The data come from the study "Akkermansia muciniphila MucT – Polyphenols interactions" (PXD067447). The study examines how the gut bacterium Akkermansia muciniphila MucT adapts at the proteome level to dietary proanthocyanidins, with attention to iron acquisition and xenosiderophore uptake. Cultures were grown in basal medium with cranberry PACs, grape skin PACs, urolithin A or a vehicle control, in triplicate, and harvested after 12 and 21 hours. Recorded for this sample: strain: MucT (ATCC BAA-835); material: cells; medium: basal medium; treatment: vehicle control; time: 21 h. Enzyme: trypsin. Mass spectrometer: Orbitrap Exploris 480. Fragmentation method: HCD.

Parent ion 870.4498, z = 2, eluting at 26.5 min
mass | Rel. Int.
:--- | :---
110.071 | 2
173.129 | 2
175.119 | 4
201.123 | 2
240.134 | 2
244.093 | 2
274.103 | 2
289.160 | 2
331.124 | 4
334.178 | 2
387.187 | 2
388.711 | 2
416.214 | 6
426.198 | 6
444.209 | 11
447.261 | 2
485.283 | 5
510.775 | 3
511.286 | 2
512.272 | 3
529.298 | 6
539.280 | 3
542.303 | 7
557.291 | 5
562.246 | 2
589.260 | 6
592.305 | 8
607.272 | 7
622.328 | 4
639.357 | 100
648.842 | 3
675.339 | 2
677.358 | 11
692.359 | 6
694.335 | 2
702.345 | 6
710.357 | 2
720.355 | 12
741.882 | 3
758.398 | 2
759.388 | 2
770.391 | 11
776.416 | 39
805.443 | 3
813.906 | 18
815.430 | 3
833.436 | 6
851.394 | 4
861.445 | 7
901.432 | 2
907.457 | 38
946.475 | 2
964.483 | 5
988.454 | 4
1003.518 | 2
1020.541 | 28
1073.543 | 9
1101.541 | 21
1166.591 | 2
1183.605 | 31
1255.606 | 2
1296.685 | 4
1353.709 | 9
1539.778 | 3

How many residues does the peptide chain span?
Residues: 16.

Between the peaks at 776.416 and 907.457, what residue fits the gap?
The peaks are 131.041 apart, matching methionine (M) with residue mass 131.040.

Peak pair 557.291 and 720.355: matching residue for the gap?
Observed 163.064, residue mass 163.063, matched to tyrosine (Y).

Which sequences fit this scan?
ISGEGLYIMHPGPVNR
Est. probability: 99%

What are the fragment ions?
110.071 H immonium
173.129 a(2)
175.119 y(1)
201.123 b(2)
240.134 b(3)-H2O
244.093 int. GEG
274.103 int. SGE
289.160 y(2)
331.124 int. SGEG
334.178 int. GLY
387.187 b(4)
416.214 a(5)
426.198 b(5)-H2O
444.209 b(5)
447.261 int. GLYI
485.283 y(4)
510.775 y(9) 2+
529.298 a(6)
539.280 b(6)-H2O
542.303 y(5)
557.291 b(6)
592.305 y(10) 2+
622.328 y(6)-NH3
639.357 y(6)
648.842 y(11) 2+
677.358 y(12) 2+
692.359 a(7)
702.345 b(7)-H2O
720.355 b(7)
741.882 y(13) 2+
759.388 y(7)-NH3
770.391 y(14) 2+
776.416 y(7)
805.443 a(8)
813.906 y(15) 2+
815.430 b(8)-H2O
833.436 b(8)
861.445 precursor-H2O 2+
907.457 y(8)
946.475 b(9)-H2O
964.483 b(9)
1003.518 y(9)-NH3
1020.541 y(9)
1073.543 a(10)
1101.541 b(10)
1183.605 y(10)
1255.606 b(12)
1296.685 y(11)
1353.709 y(12)
1539.778 y(14)

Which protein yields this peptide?
Aspartate carbamoyltransferase catalytic subunit (pyrB, B2ULR3), residues 254 to 269.